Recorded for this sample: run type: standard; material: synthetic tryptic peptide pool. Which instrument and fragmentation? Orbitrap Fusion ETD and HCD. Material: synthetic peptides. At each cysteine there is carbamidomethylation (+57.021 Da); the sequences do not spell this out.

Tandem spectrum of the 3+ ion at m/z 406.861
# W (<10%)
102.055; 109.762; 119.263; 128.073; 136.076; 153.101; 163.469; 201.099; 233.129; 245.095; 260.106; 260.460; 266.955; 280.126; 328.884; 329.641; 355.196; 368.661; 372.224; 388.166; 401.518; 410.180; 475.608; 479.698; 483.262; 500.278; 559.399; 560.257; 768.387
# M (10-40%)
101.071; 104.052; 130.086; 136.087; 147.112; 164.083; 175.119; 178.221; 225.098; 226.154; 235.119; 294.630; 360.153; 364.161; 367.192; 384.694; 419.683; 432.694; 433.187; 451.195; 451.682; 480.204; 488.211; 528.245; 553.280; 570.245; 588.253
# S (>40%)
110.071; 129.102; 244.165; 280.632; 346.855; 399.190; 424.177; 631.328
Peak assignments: 147.112 -> y(1) +K, 244.165 -> y(2) +P, 372.224 -> y(3) +Q, 500.278 -> y(4) +Q, 631.328 -> y(5) +M, 768.387 -> y(6) +H, 384.694 -> y(6)^2, 528.245 -> y(9)^2 +AES, 164.083 -> b(1) +[+26.0157]-H, 235.119 -> b(2) +A, 364.161 -> b(3) +E, 451.195 -> b(4) +S, 588.253 -> b(5) +H, 294.630 -> b(5)^2, 360.153 -> b(6)^2 +M, 424.177 -> b(7)^2 +Q, 488.211 -> b(8)^2 +Q, 129.102 -> y(1)-H2O, 130.086 -> y(1)-NH3, 226.154 -> y(2)-H2O, 355.196 -> y(3)-NH3, 483.262 -> y(4)-NH3, 433.187 -> b(4)-H2O, 570.245 -> b(5)-H2O, 479.698 -> b(8)-NH3^2, 136.087 -> a(1), 560.257 -> a(5), 225.098 -> internal SH, 260.106 -> internal MQ, 388.166 -> internal MQQ, 101.071 -> imm(Q), 102.055 -> imm(E), 104.052 -> imm(M), 110.071 -> imm(H)
Assignment: [+26.0157]-HAESHMQQPK
Probability: 90%
Modifications: an acetaldehyde adduct on the N-terminus | Calculated mass: 1217.5611 Da | Bond coverage: 9 of 9